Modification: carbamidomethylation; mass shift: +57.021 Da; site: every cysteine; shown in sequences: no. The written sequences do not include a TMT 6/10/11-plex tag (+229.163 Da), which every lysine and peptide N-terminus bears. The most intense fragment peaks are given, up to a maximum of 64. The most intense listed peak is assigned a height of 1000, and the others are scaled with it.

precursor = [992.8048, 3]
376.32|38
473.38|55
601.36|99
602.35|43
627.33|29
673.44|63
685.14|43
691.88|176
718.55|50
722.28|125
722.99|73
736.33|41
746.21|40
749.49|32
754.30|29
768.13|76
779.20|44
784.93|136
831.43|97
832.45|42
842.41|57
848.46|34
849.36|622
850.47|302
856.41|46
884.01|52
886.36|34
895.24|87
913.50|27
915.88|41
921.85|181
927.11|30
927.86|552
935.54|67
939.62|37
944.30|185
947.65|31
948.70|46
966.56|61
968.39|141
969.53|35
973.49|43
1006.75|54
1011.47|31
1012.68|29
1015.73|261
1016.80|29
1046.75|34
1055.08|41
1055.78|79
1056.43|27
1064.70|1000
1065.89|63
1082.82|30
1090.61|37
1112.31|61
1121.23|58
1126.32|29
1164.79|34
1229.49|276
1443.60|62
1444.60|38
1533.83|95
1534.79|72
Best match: QAGYSLPPS(+79.97)PLISTEDGGES(+79.97)PQK (confidence 98%)
Modifications: phosphorylation on S9 and phosphorylation on S20 | Calculated mass: 2975.3972 Da | Mass error: -1.6 ppm | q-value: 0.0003 | Source protein: Zinc finger homeobox protein 4 (ZFHX4, Q86UP3) | Species: Homo sapiens | Order not fixed by the main ion series: Q1-Y4, P7-S9, P10-I12, S13-E15, G17-S20, P21-Q22
Peaks accounted for:
1064.70 → y17^2
849.36 → b6
850.47 → b6 13C
1015.73 → y17-98^2 or y16^2
722.28 → y11^2
601.36 → y3
831.43 → b6-18
1533.83 → b12
1534.79 → b12 13C
673.44 → y11-98^2
1443.60 → y11
1121.23 → y18^2
884.01 → y14^2
856.41 → y6-98
602.35 → y3 13C
736.33 → b5
376.32 → y1
1444.60 → y11 13C
1164.79 → y19^2
1011.47 → y7
1126.32 → y8
913.50 → y7-98

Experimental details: Sample from Homo sapiens. Experimental condition: strain: HEK293T; material: cells; extract: phosphopeptide enrichment (Fe-NTA); fraction: 4. The digesting enzyme was trypsin. Instrument: Orbitrap Fusion Lumos; fragmentation: CID. Fragment masses are of low resolution, good to about 0.5 m/z.